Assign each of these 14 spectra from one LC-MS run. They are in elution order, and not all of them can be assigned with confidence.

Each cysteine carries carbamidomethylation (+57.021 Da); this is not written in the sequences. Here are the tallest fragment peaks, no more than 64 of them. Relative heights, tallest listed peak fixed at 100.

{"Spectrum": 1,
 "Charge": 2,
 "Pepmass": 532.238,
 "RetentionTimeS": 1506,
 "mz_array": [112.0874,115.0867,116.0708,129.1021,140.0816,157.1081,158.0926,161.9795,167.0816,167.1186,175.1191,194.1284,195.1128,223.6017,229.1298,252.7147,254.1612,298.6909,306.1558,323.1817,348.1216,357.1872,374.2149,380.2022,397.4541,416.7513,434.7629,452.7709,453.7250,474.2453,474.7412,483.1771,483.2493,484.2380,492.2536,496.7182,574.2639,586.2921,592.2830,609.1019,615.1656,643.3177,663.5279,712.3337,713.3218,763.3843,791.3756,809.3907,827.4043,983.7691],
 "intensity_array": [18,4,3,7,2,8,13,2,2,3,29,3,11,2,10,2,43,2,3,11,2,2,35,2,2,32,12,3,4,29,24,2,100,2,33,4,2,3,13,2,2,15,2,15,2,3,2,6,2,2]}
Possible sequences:
  RPS[Phospho]GPDGAAR [0.99]
Backbone bonds with an ion: 5 of 9; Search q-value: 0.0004; Protein: Polyhomeotic-like protein 3 (PHC3, Q8NDX5); Neutral mass: 1062.461 Da; Order taken from the database: R1-P2, P5-D6, G7-A9
Peaks accounted for: 112.0874 immonium R-17, 157.1081 y(1)-18, 158.0926 y(1)-17, 175.1191 y(1), 229.1298 y(2)-17, 254.1612 b(2), 323.1817 b(3)-98, 357.1872 y(4)-17, 374.2149 y(4), 380.2022 b(4)-98, 483.2493 precursor-98^2, 586.2921 y(6), 592.2830 b(6)-98, 643.3177 y(7), 712.3337 y(8)-98, 791.3756 b(9)-98, 809.3907 y(9)-98

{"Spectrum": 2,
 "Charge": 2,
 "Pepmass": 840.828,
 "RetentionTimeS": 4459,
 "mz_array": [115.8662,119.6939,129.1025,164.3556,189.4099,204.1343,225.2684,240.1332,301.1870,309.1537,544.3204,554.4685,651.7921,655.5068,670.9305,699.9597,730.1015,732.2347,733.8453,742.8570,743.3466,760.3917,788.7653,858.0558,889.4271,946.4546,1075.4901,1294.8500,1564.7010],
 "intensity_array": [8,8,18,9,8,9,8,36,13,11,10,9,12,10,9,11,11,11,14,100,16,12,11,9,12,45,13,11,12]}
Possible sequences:
  S[Phospho]LGS[Phospho]TEGESESRPGK [0.65]
  S[Phospho]LGST[Phospho]EGESESRPGK [0.30]
The doubt is over which residue is modified.
Protein: Regulator of G-protein signaling 14 (RGS14, O43566); Neutral mass: 1679.641 Da
Peaks accounted for (best match): 129.1025 y(1)-18, 204.1343 y(2), 240.1332 b(3)-98, 301.1870 y(3), 544.3204 y(5), 651.7921 y(13)-98^2, 760.3917 y(7), 889.4271 y(8), 946.4546 y(9), 1075.4901 y(10)

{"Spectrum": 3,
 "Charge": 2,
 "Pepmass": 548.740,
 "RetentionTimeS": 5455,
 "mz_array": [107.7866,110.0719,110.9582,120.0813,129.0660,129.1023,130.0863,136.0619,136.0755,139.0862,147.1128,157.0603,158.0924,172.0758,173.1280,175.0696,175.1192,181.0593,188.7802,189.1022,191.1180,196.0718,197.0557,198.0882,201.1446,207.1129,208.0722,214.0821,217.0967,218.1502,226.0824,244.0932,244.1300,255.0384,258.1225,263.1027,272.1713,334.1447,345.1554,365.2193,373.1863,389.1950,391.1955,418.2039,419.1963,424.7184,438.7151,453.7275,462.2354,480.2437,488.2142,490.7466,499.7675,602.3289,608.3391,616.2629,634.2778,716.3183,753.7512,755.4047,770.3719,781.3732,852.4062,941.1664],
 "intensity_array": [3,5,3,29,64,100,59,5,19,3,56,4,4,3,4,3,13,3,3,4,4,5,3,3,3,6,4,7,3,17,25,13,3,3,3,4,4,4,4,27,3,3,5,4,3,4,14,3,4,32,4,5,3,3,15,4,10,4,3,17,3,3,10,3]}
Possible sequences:
  S[Phospho]SSFKDFAK [0.40]
  SS[Phospho]SFKDFAK [0.35]
  SSS[Phospho]FKDFAK [0.20]
The doubt is over which residue is modified.
Protein: SAM and SH3 domain-containing protein 3 (SASH3, O75995); Neutral mass: 1095.465 Da
Peaks accounted for (best match): 120.0813 immonium F, 129.1023 y(1)-18, 130.0863 y(1)-17, 147.1128 y(1), 157.0603 b(2)-98, 175.0696 int(SS), 218.1502 y(2), 244.0932 b(3)-98, 244.1300 int(KD), 255.0384 b(2), 263.1027 int(DF), 365.2193 y(3), 391.1955 int(FKD), 462.2354 y(4)-18, 480.2437 y(4), 608.3391 y(5), 634.2778 b(6)-98, 755.4047 y(6)

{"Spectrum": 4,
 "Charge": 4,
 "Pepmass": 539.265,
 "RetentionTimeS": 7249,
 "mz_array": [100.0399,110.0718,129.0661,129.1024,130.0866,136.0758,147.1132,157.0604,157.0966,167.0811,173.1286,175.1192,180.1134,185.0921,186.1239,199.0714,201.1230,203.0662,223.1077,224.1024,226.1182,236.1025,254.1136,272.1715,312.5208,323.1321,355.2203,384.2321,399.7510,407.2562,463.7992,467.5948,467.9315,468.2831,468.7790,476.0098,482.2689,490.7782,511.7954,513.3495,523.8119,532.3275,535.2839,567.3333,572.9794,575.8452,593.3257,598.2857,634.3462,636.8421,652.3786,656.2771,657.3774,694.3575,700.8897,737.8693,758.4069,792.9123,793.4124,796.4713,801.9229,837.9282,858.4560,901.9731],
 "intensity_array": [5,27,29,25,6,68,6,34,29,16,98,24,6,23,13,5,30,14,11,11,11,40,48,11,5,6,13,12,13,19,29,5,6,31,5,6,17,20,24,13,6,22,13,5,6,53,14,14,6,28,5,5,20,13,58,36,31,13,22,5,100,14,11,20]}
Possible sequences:
  SS[Phospho]PSLSDSYSHLSGRPIRK [0.90]
  S[Phospho]SPSLSDSYSHLSGRPIRK [0.10]
The doubt is over which residue is modified.
Backbone bonds with an ion: 12 of 18; Protein: GRB10-interacting GYF protein 1 (GIGYF1, O75420); Neutral mass: 2153.031 Da; Order taken from the database: S1-P3, S13-R15, P16-R18
Peaks accounted for (best match): 110.0718 immonium H, 129.1024 y(1)-18, 130.0866 y(1)-17, 136.0758 immonium Y, 147.1132 y(1), 157.0604 b(2)-98, 157.0966 int(PS-28), 167.0811 int(PS-18), 173.1286 int(SL-28), 185.0921 int(PS), 201.1230 int(SL), 203.0662 int(SD), 254.1136 b(3)-98, 355.2203 y(9)^3, 384.2321 y(10)^3, 407.2562 y(7)^2, 463.7992 y(8)^2, 467.5948 y(12)^3, 467.9315 y(12)^3 13C, 513.3495 y(4), 523.8119 y(9)-17^2, 532.3275 y(9)^2, 567.3333 y(10)-17^2, 575.8452 y(10)^2, 656.2771 b(7)-98, 657.3774 y(11)^2, 700.8897 y(12)^2, 758.4069 y(13)^2, 792.9123 y(14)-18^2, 793.4124 y(14)-17^2, 796.4713 y(7)-17, 801.9229 y(14)^2, 858.4560 y(15)^2, 901.9731 y(16)^2

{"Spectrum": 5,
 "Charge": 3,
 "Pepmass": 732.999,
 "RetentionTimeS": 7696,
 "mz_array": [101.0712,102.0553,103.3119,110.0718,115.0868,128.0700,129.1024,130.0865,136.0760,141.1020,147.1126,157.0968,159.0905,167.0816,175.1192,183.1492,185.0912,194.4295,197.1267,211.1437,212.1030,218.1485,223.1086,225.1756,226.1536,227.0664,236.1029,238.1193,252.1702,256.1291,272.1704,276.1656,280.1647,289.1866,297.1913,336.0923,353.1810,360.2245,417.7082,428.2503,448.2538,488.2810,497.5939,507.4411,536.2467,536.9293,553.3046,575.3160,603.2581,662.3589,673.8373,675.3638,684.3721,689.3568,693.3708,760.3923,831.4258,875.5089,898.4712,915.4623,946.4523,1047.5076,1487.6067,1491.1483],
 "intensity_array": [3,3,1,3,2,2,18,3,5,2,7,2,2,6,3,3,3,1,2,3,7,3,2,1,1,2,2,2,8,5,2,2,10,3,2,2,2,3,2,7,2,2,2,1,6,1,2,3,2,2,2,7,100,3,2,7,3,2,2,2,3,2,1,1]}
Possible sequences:
  VSS[Phospho]PLPSPSAM[Oxidation]TDAANSQAAAK [0.55]
  VSSPLPS[Phospho]PSAM[Oxidation]TDAANSQAAAK [0.25]
  VS[Phospho]SPLPSPSAM[Oxidation]TDAANSQAAAK [0.10]
  VSSPLPSPS[Phospho]AM[Oxidation]TDAANSQAAAK [0.05]
The doubt is over which residue is modified.
Protein: Transcriptional repressor p66-beta (GATAD2B, Q8WXI9); Neutral mass: 2195.975 Da
Peaks accounted for (best match): 101.0712 immonium Q, 129.1024 y(1)-18, 130.0865 y(1)-17, 147.1126 y(1), 218.1485 y(2), 256.1291 b(3)-98, 289.1866 y(3), 336.0923 b(3)-18, 353.1810 b(4)-98, 360.2245 y(4), 488.2810 y(5), 575.3160 y(6), 689.3568 y(7), 760.3923 y(8), 831.4258 y(9), 946.4523 y(10), 1047.5076 y(11)

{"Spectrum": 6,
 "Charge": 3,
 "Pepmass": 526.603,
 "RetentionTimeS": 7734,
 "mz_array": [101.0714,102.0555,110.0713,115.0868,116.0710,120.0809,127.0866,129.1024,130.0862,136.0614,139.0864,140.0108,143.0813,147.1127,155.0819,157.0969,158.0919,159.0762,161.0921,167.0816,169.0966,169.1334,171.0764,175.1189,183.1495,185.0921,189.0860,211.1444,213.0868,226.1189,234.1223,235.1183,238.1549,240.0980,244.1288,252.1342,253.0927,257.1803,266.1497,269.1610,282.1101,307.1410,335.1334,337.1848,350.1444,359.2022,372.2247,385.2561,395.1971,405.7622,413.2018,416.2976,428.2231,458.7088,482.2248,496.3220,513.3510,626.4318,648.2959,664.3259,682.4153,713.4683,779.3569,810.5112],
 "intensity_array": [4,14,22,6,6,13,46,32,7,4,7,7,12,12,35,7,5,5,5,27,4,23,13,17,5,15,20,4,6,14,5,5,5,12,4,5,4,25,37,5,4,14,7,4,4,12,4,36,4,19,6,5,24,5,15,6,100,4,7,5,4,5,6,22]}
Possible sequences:
  STS[Phospho]PVTDPSIPIRK [0.70]
  S[Phospho]TSPVTDPSIPIRK [0.10]
  STSPVT[Phospho]DPSIPIRK [0.10]
  ST[Phospho]SPVTDPSIPIRK [0.05]
The doubt is over which residue is modified.
Protein: ETS-related transcription factor Elf-4 (ELF4, Q99607); Neutral mass: 1576.787 Da
Peaks accounted for (best match): 129.1024 y(1)-18, 130.0862 y(1)-17, 147.1127 y(1), 161.0921 a(2), 171.0764 b(2)-18, 189.0860 b(2), 257.1803 y(4)^2, 405.7622 y(7)^2, 413.2018 int(PVTD), 416.2976 y(3), 496.3220 y(4)-17, 513.3510 y(4), 626.4318 y(5), 713.4683 y(6), 810.5112 y(7)

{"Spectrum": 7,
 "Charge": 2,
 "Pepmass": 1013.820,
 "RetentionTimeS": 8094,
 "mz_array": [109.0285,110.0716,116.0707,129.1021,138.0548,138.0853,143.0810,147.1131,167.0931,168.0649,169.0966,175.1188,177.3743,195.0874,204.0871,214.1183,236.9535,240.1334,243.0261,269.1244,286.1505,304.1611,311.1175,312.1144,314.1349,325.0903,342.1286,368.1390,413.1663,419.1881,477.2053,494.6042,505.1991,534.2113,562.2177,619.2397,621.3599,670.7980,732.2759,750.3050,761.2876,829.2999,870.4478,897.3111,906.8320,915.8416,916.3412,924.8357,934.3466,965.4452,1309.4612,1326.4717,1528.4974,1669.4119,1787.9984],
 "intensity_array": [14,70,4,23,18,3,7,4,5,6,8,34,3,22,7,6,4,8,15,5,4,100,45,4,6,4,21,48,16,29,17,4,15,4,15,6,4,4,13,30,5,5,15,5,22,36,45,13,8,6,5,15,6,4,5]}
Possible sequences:
  [Acetyl]-MHGHGGYDS[Phospho]DFS[Phospho]DDER [0.65]
  [Acetyl]-MHGHGGY[Phospho]DSDFS[Phospho]DDER [0.30]
The doubt is over which residue is modified.
Protein: Protein FRA10AC1 (FRA10AC1, Q70Z53); Neutral mass: 2025.625 Da
Peaks accounted for (best match): 110.0716 immonium H, 167.0931 int(HG-28), 175.1188 y(1), 195.0874 int(HG), 286.1505 y(2)-18, 304.1611 y(2), 311.1175 b(2), 368.1390 b(3), 419.1881 y(3), 477.2053 a(4), 505.1991 b(4), 534.2113 y(4), 562.2177 b(5), 619.2397 b(6), 750.3050 y(6)-98

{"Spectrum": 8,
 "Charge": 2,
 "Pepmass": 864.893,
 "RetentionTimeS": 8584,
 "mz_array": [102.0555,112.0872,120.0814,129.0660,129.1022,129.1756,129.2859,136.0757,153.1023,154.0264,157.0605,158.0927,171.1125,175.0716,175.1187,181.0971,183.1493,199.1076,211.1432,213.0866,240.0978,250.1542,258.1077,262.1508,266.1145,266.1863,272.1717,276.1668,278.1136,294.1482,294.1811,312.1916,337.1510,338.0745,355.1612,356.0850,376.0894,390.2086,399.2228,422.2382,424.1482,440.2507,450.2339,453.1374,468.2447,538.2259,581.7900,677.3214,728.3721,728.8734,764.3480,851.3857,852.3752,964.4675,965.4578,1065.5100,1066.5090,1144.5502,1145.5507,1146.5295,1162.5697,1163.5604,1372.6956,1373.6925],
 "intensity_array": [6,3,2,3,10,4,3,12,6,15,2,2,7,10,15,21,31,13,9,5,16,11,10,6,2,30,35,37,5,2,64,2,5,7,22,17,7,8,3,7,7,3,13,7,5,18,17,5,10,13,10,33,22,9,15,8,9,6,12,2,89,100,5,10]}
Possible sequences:
  SST[Phospho]PLPTISSSAENTR picked at isotope +1 [0.90]
Backbone bonds with an ion: 12 of 15; Neutral mass: 1727.771 Da (M+1 peak); Order taken from the database: S11-E13
Peaks accounted for: 102.0555 immonium E, 112.0872 immonium R-17, 157.0605 b(2)-18, 158.0927 y(1)-17, 175.0716 b(2), 175.1187 y(1), 258.1077 b(3)-98, 276.1668 y(2), 294.1811 int(LPT-18), 312.1916 int(LPT), 338.0745 b(3)-18, 355.1612 b(4)-98, 356.0850 b(3), 390.2086 y(3), 399.2228 int(PTIS), 453.1374 b(4), 468.2447 b(5)-98, 581.7900 y(11)^2, 677.3214 y(6), 728.3721 y(14)-98^2, 728.8734 y(14)-98^2 13C, 764.3480 y(7), 851.3857 y(8), 964.4675 y(9), 1065.5100 y(10), 1066.5090 y(10) 13C, 1144.5502 y(11)-18, 1145.5507 y(11)-17, 1162.5697 y(11), 1372.6956 y(13), 1373.6925 y(13) 13C

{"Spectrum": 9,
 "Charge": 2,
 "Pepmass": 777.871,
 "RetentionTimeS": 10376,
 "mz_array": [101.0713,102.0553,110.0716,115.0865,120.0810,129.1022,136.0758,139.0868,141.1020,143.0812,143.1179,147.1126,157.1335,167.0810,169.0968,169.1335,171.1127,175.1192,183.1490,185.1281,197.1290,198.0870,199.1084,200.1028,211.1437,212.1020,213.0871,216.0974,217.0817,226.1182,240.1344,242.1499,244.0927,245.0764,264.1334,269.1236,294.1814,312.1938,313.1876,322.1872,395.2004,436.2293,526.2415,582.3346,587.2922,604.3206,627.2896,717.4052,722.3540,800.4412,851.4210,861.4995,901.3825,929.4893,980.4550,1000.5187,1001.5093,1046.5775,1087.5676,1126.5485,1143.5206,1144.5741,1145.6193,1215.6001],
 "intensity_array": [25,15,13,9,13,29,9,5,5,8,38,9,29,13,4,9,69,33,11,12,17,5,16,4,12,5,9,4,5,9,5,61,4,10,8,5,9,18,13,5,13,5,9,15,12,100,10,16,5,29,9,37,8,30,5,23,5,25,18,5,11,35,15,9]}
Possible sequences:
  GLAAGSAET[Phospho]LPANFR [0.99]
Backbone bonds with an ion: 8 of 14; Protein: Liprin-alpha-1 (PPFIA1, Q13136); Neutral mass: 1553.727 Da; Order taken from the database: G1-L2, G5-T9, P11-A12
Peaks accounted for: 102.0553 immonium E, 115.0865 int(AA-28), 120.0810 immonium F, 141.1020 int(PA-28), 143.0812 int(AA), 143.1179 a(2), 157.1335 int(LA-28), 169.0968 int(PA), 171.1127 b(2), 175.1192 y(1), 183.1490 int(LP-28), 185.1281 int(LA), 198.0870 int(AGS-18), 200.1028 int(AAG), 211.1437 int(LP), 216.0974 int(AGS), 242.1499 b(3), 313.1876 b(4), 322.1872 y(2), 436.2293 y(3), 587.2922 y(5)-17, 604.3206 y(5), 717.4052 y(6), 800.4412 y(7)-98, 929.4893 y(8)-98, 1000.5187 y(9)-98, 1144.5741 y(11)-98

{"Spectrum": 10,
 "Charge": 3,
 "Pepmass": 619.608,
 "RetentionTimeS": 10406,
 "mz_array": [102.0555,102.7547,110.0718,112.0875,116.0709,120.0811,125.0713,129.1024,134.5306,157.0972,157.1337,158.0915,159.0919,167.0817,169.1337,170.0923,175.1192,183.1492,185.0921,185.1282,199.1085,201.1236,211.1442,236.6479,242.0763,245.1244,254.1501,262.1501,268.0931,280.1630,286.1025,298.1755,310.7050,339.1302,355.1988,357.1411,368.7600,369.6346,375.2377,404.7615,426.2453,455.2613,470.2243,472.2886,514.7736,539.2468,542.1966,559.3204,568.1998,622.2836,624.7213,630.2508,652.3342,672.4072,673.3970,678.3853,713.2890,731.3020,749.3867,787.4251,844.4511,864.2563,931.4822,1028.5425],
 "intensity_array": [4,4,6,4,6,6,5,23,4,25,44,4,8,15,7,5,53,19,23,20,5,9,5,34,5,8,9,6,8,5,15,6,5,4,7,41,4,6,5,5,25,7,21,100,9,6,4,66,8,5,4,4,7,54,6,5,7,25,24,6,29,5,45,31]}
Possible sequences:
  ALS[Phospho]TDCTPSGDLSPLSR [0.80]
  ALST[Phospho]DCTPSGDLSPLSR [0.15]
The doubt is over which residue is modified.
Protein: Arf-GAP with GTPase, ANK repeat and PH domain-containing protein 2 (AGAP2, Q99490); Neutral mass: 1855.802 Da
Peaks accounted for (best match): 112.0875 immonium R-17, 157.0972 int(PS-28), 157.1337 a(2), 158.0915 y(1)-17, 167.0817 int(PS-18), 175.1192 y(1), 183.1492 int(PL-28), 185.0921 int(PS), 185.1282 b(2), 199.1085 int(TP), 201.1236 int(LS), 211.1442 int(PL), 236.6479 y(4)^2, 245.1244 y(2)-17, 254.1501 b(3)-98, 262.1501 y(2), 280.1630 y(5)^2, 298.1755 int(LSP), 355.1988 b(4)-98, 357.1411 int(PSGD), 375.2377 y(3), 455.2613 y(4)-17, 470.2243 b(5)-98, 472.2886 y(4), 514.7736 y(10)^2, 559.3204 y(5), 568.1998 b(5), 630.2508 b(6)-98, 672.4072 y(6), 731.3020 b(7)-98, 787.4251 y(7), 844.4511 y(8), 931.4822 y(9), 1028.5425 y(10)

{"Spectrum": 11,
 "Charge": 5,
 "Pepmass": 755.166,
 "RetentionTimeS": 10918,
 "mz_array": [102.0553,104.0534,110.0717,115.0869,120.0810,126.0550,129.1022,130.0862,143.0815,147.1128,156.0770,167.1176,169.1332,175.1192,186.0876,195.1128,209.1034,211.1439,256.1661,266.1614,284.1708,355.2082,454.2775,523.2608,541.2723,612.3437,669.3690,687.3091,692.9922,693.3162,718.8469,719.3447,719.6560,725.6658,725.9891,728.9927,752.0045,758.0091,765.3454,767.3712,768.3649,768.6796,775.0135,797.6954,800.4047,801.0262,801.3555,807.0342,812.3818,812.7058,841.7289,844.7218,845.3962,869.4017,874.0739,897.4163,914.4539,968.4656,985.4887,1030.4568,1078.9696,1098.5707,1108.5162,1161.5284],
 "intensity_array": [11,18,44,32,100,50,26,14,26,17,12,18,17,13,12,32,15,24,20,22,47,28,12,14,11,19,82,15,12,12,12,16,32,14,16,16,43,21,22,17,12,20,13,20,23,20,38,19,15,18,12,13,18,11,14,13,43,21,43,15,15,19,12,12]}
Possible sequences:
  AAIPPPVYEEQDRPRS[Phospho]PTGPSNSFLANMGGTVAHK [0.60]
  AAIPPPVYEEQDRPRSPT[Phospho]GPSNSFLANMGGTVAHK [0.10]
  AAIPPPVYEEQDRPRSPTGPS[Phospho]NSFLANMGGTVAHK [0.10]
  AAIPPPVYEEQDRPRSPTGPSNS[Phospho]FLANMGGTVAHK [0.05]
The doubt is over which residue is modified.
Protein: Splicing factor 45 (RBM17, Q96I25); Neutral mass: 3770.794 Da
Peaks accounted for (best match): 102.0553 immonium E, 104.0534 immonium M, 110.0717 immonium H, 115.0869 a(2), 120.0810 immonium F, 129.1022 y(1)-18, 130.0862 y(1)-17, 143.0815 b(2), 147.1128 y(1), 167.1176 int(PP-28), 186.0876 int(AN), 195.1128 int(PP), 209.1034 int(AH), 211.1439 int(IP), 256.1661 b(3), 266.1614 y(2)-18, 284.1708 y(2), 355.2082 y(3), 454.2775 y(4), 541.2723 y(11)-17^2, 612.3437 y(6), 669.3690 y(7), 767.3712 y(15)^2, 800.4047 y(8), 897.4163 y(9)-17, 914.4539 y(9), 968.4656 y(10)-17, 985.4887 y(10), 1098.5707 y(11)

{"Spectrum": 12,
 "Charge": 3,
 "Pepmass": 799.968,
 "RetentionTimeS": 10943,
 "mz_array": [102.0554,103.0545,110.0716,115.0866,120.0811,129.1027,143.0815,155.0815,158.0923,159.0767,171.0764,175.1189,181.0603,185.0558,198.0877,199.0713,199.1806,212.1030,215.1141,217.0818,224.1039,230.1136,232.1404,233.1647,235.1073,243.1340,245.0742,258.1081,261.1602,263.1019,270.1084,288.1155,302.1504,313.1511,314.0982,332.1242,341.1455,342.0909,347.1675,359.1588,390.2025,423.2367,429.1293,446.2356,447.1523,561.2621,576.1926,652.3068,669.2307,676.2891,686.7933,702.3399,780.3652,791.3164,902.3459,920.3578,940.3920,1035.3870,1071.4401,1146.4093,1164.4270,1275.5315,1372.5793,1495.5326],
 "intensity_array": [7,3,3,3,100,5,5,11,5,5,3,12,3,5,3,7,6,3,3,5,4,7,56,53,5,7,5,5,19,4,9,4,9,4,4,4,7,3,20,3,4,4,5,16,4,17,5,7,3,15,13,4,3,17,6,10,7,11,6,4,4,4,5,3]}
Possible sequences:
  FLESAAADFS[Phospho]DEDEDDDVDGR [0.70]
  FLES[Phospho]AAADFSDEDEDDDVDGR [0.25]
The doubt is over which residue is modified.
Protein: Striatin (STRN, O43815); Neutral mass: 2396.882 Da
Peaks accounted for (best match): 102.0554 immonium E, 115.0866 int(AA-28), 120.0811 immonium F, 143.0815 int(AA), 158.0923 y(1)-17, 159.0767 int(SA), 175.1189 y(1), 199.0713 int(ES-18), 212.1030 int(SAA-18), 215.1141 y(2)-17, 217.0818 int(ES), 230.1136 int(SAA), 232.1404 y(2), 233.1647 a(2), 235.1073 int(DF-28), 243.1340 int(LE), 258.1081 int(AAD), 261.1602 b(2), 263.1019 int(DF), 347.1675 y(3), 359.1588 int(ESAA), 390.2025 b(3), 446.2356 y(4), 561.2621 y(5), 676.2891 y(6), 791.3164 y(7), 902.3459 y(8)-18, 920.3578 y(8), 1035.3870 y(9), 1146.4093 y(10)-18, 1164.4270 y(10), 1495.5326 y(13)-98
Probably mixed in: IIPGFMCQGGDFTR, charge 2, m/z 799.88; its peaks: 423.2367 y(3), 652.3068 y(6), 780.3652 y(7), 940.3920 y(8), 1071.4401 y(9), 1275.5315 y(11), 1372.5793 y(12)

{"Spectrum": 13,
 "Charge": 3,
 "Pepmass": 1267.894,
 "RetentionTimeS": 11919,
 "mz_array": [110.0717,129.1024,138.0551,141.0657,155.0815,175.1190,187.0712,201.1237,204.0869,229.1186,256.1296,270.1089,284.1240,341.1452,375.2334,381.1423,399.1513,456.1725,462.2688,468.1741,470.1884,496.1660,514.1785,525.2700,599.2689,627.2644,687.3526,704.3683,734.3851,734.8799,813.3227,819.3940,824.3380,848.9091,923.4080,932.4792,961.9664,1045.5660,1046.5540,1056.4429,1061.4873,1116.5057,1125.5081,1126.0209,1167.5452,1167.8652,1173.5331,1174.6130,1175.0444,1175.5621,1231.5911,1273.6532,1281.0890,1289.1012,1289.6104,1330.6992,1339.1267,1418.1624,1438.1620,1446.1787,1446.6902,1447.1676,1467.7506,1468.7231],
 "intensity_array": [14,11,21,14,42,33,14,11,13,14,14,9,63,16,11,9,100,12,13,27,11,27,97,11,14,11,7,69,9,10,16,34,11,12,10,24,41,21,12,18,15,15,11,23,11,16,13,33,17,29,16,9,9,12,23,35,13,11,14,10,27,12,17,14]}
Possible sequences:
  ADPGEDDLGGTVDIVES[Phospho]EPENDHGVELLDQNSSIR [0.99]
Backbone bonds with an ion: 19 of 34; Neutral mass: 3800.660 Da; Order taken from the database: A1-D2, D6-L8, T11-E18, P19-E20, N21-D22, Q30-N31, S33-I34
Peaks accounted for: 110.0717 immonium H, 155.0815 int(PG), 175.1190 y(1), 187.0712 b(2), 201.1237 int(TV), 229.1186 int(DL), 256.1296 a(3), 270.1089 int(DPG), 284.1240 b(3), 341.1452 b(4), 375.2334 y(3), 399.1513 int(DPGE), 456.1725 int(PEND), 462.2688 y(4), 470.1884 b(5), 514.1785 int(PGEDD), 627.2644 int(PGEDDL), 687.3526 y(6)-17, 704.3683 y(6), 734.3851 y(13)^2, 813.3227 b(8), 819.3940 y(7), 848.9091 y(15)^2, 932.4792 y(8), 961.9664 y(17)^2, 1045.5660 y(9), 1125.5081 y(20)-98^2, 1174.6130 y(10), 1175.0444 y(21)-98^2, 1231.5911 y(22)-98^2, 1273.6532 y(11), 1289.1012 y(23)-98^2, 1289.6104 y(23)-98^2 13C, 1330.6992 y(12), 1438.1620 y(25)^2, 1446.1787 y(27)-98^2, 1446.6902 y(27)-98^2 13C, 1467.7506 y(13)

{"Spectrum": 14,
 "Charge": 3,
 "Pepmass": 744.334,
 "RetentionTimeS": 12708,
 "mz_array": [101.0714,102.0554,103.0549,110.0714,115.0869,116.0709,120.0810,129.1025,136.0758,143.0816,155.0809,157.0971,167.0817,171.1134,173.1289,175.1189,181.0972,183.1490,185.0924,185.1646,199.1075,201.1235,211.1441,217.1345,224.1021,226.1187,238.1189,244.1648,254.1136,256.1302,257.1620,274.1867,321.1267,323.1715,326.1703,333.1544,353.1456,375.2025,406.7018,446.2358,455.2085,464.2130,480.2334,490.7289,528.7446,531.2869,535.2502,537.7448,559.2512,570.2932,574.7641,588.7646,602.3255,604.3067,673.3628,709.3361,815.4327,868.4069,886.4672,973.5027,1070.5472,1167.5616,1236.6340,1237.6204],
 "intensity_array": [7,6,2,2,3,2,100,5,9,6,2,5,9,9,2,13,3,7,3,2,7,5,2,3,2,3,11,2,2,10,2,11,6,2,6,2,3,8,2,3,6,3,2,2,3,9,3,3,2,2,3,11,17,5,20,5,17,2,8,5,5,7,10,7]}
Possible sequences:
  [Acetyl]-MFPTGFSSPS[Phospho]PSAAAAAQEVR [0.90]
  [Acetyl]-MFPTGFSS[Phospho]PSPSAAAAAQEVR [0.05]
The doubt is over which residue is modified.
Backbone bonds with an ion: 10 of 20; Protein: Isoform 2 of Cullin-4B (CUL4B, Q13620-1); Neutral mass: 2229.980 Da; Order taken from the database: M1-F2, P3-S10, Q18-E19
Peaks accounted for (best match): 101.0714 immonium Q, 102.0554 immonium E, 115.0869 int(AA-28), 120.0810 immonium F, 143.0816 int(AA), 157.0971 int(SP-28), 167.0817 int(SP-18), 171.1134 int(PT-28), 175.1189 y(1), 181.0972 int(PT-18), 185.0924 int(SP), 199.1075 int(PT), 238.1189 int(PTG-18), 256.1302 int(PTG), 257.1620 y(2)-17, 274.1867 y(2), 321.1267 b(2), 531.2869 y(4), 570.2932 y(12)-98^2, 602.3255 y(5), 673.3628 y(6), 815.4327 y(8), 886.4672 y(9), 973.5027 y(10), 1070.5472 y(11), 1236.6340 y(13)-98

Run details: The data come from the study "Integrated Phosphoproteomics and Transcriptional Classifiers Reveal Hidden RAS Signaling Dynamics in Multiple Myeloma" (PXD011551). The sample under study is from Homo sapiens. Experimental condition: health: multiple myeloma; strain: MM.1S; extract: phosphopeptide enrichment (Fe3+-IMAC). Proteolytic enzyme: trypsin. MS/MS on Q Exactive Plus, fragmentation by HCD.